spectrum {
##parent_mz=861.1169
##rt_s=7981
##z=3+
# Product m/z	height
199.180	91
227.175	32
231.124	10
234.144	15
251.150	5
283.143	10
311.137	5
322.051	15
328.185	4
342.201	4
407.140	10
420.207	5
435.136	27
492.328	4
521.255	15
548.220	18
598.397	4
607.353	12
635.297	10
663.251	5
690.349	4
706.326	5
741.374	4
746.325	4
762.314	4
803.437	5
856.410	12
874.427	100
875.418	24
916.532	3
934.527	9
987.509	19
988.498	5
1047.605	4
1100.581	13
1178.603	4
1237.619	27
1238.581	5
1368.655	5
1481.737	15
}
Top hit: LICCDILDVLDKHLIPAANTGESK (highly likely, 90%)
PTMs: none | Chemical formula: C112H189N29O36S2 | Monoisotopic mass: 2580.3291 Da | Error: -0.1 ppm | Explained intensity: 72% | Cleavages seen: 10 of 23 | Observed mass: 2580.329 Da
Peak labels:
m/z 234.144: y2
m/z 420.207: y4
m/z 521.255: y5
m/z 635.297: y6
m/z 706.326: y7
m/z 874.427: y9
m/z 987.509: y10
m/z 1100.581: y11
m/z 227.175: b2
m/z 548.220: b5
m/z 1481.737: b13
m/z 741.374: b13++
m/z 856.410: y9-H2O
m/z 199.180: a2
m/z 251.150: int HL
m/z 322.051: int CCD
m/z 328.185: int LDV
m/z 342.201: int DIL
m/z 435.136: int ICCD
m/z 492.328: int KHLI

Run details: The sample under study is from Felis catus. Experimental condition: material: brain tissue; health: healthy. Enzyme used for proteolysis: trypsin. Measured on Q Exactive HF (HCD).